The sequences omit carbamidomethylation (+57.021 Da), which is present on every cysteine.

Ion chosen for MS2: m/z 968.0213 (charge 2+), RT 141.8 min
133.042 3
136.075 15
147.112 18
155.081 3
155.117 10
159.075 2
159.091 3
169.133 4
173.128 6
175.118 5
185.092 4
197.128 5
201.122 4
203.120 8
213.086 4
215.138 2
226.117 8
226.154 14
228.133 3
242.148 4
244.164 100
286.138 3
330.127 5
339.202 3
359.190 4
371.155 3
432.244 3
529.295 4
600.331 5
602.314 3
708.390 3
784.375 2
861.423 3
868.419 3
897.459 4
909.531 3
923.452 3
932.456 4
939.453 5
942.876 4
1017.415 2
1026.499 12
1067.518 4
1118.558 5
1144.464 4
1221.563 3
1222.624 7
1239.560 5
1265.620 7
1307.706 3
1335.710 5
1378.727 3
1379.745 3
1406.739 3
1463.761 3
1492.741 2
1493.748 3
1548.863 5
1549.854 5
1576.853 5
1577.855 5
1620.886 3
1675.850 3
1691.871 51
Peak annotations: imm Y = 136.075 | y1 = 147.112 | internal GP = 155.081 | internal PV-28 = 169.133 | internal DP-28 = 185.092 | internal PV = 197.128 | internal DP = 213.086 | y2-18 = 226.154 | internal IAG = 242.148 | y2 = 244.164 | internal GLD = 286.138 | y3 = 359.190 | y5 = 529.295 | y6 = 600.331 | b6 = 784.375 | b7 = 897.459 | y9 = 909.531 | b8 = 1026.499 | b10 = 1222.624 | a11 = 1307.706 | b11 = 1335.710 | b12 = 1406.739 | b13 = 1463.761 | b14 = 1576.853 | b14 M+1 = 1577.855 | b15 = 1691.871
Candidates:
#1 RFGPYYIEPVIAGLDPK (0.99)
Modified residues: none
Formula: C93H139N21O24
Calculated mass: 1934.0302 Da
Precursor error: -1.1 ppm
Intensity explained: 65%
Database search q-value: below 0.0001

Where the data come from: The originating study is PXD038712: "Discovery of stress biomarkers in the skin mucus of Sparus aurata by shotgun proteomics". The origin of the sample is Sparus aurata. The sample: material: skin mucus; treatment: repeated net-handling. Digestion of the proteins employed trypsin. Tandem mass spectra were obtained on Q Exactive.